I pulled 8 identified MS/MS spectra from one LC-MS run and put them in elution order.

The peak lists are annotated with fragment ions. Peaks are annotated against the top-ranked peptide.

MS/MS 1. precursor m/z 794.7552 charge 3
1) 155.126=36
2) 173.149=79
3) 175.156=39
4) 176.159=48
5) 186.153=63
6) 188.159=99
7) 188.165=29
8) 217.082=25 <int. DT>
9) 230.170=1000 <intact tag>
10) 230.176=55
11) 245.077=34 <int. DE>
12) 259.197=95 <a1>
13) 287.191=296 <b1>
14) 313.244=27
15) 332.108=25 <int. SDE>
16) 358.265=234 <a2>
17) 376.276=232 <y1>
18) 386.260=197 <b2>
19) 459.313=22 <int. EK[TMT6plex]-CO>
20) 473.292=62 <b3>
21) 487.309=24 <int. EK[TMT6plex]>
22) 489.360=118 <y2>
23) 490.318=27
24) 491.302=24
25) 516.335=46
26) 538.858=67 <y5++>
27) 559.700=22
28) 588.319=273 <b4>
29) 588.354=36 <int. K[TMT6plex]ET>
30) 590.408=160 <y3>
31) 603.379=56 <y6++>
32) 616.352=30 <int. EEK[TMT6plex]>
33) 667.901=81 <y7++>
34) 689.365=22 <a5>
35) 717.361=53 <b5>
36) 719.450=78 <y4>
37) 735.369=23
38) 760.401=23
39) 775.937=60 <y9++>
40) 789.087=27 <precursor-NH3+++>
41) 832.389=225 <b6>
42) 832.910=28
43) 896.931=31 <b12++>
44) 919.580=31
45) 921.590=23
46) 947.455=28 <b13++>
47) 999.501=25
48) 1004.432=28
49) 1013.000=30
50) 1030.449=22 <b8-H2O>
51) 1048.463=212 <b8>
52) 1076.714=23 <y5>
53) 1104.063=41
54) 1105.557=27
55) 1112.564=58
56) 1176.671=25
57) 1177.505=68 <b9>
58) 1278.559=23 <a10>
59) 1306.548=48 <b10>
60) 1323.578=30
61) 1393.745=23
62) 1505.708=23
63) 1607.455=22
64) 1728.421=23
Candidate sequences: {"[TMT6plex]-GVSDEDTDEEK[TMT6plex]ETLK[TMT6plex]": "almost certain, 99%"}
PTMs: a TMT 6/10/11-plex tag on the N-terminus, a TMT 6/10/11-plex tag on K11 and a TMT 6/10/11-plex tag on K15
Elemental formula: C92[13C]12H171N20[15N]3O39
Calculated mass: 2381.2418 Da
Bonds covered: 13 of 14
Observed mass: 2381.244 Da

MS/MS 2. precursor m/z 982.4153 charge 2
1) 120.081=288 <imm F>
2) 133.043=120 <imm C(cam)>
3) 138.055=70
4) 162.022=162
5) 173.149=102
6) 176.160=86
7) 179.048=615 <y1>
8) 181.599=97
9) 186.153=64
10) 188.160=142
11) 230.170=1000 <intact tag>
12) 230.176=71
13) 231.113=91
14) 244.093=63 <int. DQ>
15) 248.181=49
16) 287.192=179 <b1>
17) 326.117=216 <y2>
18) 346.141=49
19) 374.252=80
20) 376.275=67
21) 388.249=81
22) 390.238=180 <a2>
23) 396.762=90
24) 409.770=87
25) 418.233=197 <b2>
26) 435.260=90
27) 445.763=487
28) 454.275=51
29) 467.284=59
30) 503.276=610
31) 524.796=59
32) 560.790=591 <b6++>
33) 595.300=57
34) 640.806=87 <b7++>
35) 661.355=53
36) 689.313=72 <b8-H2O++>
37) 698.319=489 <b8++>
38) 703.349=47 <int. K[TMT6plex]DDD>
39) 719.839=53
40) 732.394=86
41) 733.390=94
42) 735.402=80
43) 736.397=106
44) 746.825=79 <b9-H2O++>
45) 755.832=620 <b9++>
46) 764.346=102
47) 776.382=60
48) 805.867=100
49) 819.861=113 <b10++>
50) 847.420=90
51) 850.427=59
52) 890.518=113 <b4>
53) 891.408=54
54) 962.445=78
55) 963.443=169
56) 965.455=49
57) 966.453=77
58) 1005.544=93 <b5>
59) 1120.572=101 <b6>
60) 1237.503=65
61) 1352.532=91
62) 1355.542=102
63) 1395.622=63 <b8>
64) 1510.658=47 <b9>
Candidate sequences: {"[TMT6plex]-GMK[TMT6plex]DDDC[Carbamidomethyl]DDQFC[Carbamidomethyl]": "almost certain, 99%"}
PTMs: a TMT 6/10/11-plex tag on the N-terminus, a TMT 6/10/11-plex tag on K3, carbamidomethylation on C7 and carbamidomethylation on C12
Elemental formula: C73[13C]8H124N18[15N]2O30S3
Calculated mass: 1962.8163 Da
Bonds covered: 10 of 11
Observed mass: 1962.816 Da

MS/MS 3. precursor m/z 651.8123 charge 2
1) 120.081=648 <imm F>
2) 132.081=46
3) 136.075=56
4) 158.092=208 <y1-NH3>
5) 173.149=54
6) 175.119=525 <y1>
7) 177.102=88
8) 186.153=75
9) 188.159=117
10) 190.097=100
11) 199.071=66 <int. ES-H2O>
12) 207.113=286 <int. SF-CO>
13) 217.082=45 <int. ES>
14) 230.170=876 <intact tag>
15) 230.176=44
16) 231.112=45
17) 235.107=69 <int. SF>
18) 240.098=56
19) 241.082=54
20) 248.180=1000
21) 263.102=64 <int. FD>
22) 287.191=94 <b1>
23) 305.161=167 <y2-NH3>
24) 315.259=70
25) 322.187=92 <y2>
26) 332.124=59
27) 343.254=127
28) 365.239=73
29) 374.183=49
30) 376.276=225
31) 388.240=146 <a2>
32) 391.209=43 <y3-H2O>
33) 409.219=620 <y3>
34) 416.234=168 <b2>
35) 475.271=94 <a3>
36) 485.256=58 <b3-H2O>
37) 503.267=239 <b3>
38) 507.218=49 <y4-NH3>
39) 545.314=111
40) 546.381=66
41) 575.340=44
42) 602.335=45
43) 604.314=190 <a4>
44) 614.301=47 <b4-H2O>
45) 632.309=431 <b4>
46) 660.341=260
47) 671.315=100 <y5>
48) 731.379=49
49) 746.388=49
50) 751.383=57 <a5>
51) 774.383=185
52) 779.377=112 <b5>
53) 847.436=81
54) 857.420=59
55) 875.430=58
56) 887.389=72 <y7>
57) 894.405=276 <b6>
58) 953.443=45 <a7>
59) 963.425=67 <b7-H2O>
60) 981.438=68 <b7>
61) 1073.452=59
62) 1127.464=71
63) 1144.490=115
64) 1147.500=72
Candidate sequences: {"[TMT6plex]-GESEFDSFR": "almost certain, 99%"}
PTMs: a TMT 6/10/11-plex tag on the N-terminus
Elemental formula: C54[13C]4H84N13[15N]O20
Calculated mass: 1301.6091 Da
Bonds covered: 8 of 8
Observed mass: 1301.610 Da

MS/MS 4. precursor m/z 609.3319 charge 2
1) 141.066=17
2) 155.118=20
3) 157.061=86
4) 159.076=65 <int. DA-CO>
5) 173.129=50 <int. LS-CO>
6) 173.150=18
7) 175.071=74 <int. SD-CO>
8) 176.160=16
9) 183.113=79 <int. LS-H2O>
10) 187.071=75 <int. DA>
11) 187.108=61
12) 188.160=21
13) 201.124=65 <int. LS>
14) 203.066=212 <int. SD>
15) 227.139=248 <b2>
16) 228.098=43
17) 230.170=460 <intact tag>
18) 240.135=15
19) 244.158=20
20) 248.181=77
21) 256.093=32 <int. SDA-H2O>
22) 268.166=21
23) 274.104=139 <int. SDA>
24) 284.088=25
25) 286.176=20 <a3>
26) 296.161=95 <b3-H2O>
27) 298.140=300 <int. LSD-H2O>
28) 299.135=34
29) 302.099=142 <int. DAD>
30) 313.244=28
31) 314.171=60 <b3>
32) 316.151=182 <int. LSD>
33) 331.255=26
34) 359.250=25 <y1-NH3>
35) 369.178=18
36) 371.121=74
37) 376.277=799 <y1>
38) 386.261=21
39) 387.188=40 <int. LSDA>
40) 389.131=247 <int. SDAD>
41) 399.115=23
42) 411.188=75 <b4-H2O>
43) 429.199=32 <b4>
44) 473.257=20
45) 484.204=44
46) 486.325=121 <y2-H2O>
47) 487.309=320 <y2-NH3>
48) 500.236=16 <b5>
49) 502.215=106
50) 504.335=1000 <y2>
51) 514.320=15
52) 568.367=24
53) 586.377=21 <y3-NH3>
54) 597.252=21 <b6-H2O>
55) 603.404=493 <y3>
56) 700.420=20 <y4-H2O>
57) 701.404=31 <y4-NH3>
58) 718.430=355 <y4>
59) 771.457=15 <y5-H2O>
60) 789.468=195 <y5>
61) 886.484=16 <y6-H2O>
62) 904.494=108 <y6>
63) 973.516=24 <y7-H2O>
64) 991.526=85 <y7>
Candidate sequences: {"[Acetyl]-ALSDADVQK[TMT6plex]": "almost certain, 99%"}
PTMs: acetylation on the N-terminus and a TMT 6/10/11-plex tag on K9
Elemental formula: C49[13C]4H89N12[15N]O19
Calculated mass: 1216.6502 Da
Bonds covered: 7 of 8
Observed mass: 1216.649 Da

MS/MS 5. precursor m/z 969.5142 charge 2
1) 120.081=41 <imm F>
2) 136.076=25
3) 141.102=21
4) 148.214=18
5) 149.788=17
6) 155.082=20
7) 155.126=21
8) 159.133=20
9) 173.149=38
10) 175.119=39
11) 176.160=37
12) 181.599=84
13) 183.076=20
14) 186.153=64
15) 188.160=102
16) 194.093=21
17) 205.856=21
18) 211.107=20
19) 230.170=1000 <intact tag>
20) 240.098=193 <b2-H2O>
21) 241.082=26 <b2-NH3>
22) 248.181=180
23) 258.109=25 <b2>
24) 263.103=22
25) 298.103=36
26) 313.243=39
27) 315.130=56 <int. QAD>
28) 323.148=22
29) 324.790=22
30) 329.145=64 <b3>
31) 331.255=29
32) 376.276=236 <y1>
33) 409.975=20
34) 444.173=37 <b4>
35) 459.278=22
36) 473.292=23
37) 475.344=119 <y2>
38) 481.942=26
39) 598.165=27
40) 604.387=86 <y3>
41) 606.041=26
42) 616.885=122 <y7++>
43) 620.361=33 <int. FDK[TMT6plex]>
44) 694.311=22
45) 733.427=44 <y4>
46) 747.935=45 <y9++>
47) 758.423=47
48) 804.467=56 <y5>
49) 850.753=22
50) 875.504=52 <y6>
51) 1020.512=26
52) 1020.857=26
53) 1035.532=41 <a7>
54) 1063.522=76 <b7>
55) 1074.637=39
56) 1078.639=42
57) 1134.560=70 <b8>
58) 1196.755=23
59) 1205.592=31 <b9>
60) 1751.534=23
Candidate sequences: {"[Acetyl]-SQADFDK[TMT6plex]AAEEVK[TMT6plex]": "almost certain, 99%"}
PTMs: acetylation on the N-terminus, a TMT 6/10/11-plex tag on K7 and a TMT 6/10/11-plex tag on K13
Elemental formula: C79[13C]8H138N18[15N]2O29
Calculated mass: 1937.0148 Da
Bonds covered: 10 of 12
Observed mass: 1937.014 Da

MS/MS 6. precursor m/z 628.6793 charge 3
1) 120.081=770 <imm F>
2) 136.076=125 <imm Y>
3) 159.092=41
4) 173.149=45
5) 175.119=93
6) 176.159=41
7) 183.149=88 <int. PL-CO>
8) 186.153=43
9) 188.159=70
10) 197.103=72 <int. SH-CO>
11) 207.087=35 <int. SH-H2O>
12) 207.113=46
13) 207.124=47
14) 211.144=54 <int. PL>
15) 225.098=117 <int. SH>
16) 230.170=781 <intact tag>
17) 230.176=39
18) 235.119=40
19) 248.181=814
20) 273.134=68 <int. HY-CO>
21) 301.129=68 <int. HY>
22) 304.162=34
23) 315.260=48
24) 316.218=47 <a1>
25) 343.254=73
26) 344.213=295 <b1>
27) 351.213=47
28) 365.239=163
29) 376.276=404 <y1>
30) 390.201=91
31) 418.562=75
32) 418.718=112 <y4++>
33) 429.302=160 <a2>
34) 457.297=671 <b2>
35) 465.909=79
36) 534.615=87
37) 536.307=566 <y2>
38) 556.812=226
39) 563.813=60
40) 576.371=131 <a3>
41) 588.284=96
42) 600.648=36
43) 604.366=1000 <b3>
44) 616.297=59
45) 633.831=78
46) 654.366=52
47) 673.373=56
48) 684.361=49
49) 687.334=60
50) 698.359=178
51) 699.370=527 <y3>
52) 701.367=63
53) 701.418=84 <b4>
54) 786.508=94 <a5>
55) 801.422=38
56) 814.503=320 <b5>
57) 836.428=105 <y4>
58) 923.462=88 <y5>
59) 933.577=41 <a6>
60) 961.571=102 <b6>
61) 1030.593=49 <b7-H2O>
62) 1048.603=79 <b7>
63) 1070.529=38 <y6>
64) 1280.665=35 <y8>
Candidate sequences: {"[TMT6plex]-NLFPLFSHYC[Carbamidomethyl]K[TMT6plex]": "almost certain, 99%"}
PTMs: a TMT 6/10/11-plex tag on the N-terminus, carbamidomethylation on C10 and a TMT 6/10/11-plex tag on K11
Elemental formula: C84[13C]8H136N18[15N]2O20S
Calculated mass: 1883.0170 Da
Bonds covered: 10 of 10
Observed mass: 1883.016 Da

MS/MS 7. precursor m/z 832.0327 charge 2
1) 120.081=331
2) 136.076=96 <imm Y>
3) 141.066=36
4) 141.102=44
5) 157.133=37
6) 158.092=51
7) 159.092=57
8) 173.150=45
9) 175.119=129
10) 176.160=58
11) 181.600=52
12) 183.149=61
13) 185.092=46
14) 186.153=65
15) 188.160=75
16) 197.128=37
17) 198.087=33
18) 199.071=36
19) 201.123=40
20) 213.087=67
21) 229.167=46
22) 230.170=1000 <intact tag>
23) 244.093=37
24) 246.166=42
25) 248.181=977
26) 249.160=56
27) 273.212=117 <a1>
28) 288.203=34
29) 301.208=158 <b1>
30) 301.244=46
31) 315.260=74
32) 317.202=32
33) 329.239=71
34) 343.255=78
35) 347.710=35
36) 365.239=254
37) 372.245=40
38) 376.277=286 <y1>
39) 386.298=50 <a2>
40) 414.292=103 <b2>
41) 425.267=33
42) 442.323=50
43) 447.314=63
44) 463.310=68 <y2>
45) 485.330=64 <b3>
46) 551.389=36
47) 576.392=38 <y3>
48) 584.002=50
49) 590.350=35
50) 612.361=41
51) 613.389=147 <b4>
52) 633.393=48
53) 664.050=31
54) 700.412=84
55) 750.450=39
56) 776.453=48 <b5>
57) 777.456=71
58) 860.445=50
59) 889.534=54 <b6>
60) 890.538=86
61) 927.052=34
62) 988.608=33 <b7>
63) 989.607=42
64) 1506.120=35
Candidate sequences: {"[TMT6plex]-ALAQYLVVLSK[TMT6plex]": "almost certain, 99%"}
PTMs: a TMT 6/10/11-plex tag on the N-terminus and a TMT 6/10/11-plex tag on K11
Elemental formula: C73[13C]8H137N15[15N]2O19
Calculated mass: 1662.0486 Da
Bonds covered: 10 of 10
Observed mass: 1662.051 Da

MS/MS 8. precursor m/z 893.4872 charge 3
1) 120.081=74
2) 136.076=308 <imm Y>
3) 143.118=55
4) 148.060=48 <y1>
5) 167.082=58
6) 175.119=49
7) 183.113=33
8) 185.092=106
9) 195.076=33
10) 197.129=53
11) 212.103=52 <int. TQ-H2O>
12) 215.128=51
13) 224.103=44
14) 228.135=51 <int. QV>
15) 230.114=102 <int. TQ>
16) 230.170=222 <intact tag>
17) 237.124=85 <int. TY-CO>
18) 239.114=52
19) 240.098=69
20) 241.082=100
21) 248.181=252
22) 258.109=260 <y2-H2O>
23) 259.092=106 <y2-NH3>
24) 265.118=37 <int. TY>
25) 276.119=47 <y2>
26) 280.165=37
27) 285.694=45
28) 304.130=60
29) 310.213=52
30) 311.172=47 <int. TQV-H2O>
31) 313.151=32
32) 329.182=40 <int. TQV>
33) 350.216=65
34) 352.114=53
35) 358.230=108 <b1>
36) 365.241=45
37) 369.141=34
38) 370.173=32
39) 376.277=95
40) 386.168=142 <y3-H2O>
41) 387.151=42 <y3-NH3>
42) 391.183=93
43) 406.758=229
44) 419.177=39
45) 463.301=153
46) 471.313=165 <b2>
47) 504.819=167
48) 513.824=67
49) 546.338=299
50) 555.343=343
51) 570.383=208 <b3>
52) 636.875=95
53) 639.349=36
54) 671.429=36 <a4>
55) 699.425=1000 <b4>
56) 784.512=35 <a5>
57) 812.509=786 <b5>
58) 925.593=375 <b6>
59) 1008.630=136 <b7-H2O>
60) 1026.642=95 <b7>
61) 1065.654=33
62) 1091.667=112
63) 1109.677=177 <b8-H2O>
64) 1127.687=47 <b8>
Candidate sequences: {"[TMT6plex]-QIVEILTTYASAVGIGTTQVQQE": "highly likely, 90%"}
PTMs: a TMT 6/10/11-plex tag on the N-terminus
Elemental formula: C115[13C]4H197N28[15N]O40
Calculated mass: 2677.4377 Da
Bonds covered: 10 of 22
Observed mass: 2677.440 Da

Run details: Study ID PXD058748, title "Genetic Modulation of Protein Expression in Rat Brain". Organism of origin: Rattus norvegicus. Experimental condition: material: whole brain. The peptides result from digestion with trypsin. MS instrument: Orbitrap Fusion | fragmentation: HCD.